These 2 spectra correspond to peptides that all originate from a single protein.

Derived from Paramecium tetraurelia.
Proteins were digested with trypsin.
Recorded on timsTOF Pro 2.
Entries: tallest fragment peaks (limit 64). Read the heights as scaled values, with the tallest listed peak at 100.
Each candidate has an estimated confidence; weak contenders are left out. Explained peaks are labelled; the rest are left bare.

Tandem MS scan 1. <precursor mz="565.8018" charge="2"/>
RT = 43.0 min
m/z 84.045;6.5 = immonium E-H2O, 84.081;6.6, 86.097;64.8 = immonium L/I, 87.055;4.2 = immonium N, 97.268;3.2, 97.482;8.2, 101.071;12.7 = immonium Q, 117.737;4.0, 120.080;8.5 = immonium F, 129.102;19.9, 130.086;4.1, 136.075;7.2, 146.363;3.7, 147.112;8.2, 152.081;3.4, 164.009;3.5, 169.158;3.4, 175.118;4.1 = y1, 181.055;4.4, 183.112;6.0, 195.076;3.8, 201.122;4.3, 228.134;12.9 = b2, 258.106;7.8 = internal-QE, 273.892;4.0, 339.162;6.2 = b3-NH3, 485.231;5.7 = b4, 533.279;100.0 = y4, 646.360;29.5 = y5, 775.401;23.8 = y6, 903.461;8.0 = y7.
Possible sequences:
* LNQEIPNFR - very strong, 99%

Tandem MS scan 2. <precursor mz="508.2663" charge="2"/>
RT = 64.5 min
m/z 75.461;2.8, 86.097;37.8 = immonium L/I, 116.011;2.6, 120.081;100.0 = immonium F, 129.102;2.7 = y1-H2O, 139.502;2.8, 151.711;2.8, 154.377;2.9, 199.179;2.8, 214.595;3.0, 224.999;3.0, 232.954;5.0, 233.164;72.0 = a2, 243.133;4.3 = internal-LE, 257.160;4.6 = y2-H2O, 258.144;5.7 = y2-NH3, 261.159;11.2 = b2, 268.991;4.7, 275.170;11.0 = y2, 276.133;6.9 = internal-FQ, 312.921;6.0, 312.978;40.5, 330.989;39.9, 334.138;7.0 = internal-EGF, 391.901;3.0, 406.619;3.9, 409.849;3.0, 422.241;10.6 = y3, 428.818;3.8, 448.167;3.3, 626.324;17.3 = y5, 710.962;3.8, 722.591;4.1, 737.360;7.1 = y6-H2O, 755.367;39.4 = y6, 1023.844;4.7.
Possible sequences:
* FLEGFFQK - strong, 95%

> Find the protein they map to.
Uncharacterized protein (GSPATT00003183001, A0DYU8).

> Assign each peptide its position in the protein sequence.
FLEGFFQK (120-127), LNQEIPNFR (671-679).

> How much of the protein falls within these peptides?
17 out of 1346 residues (1%).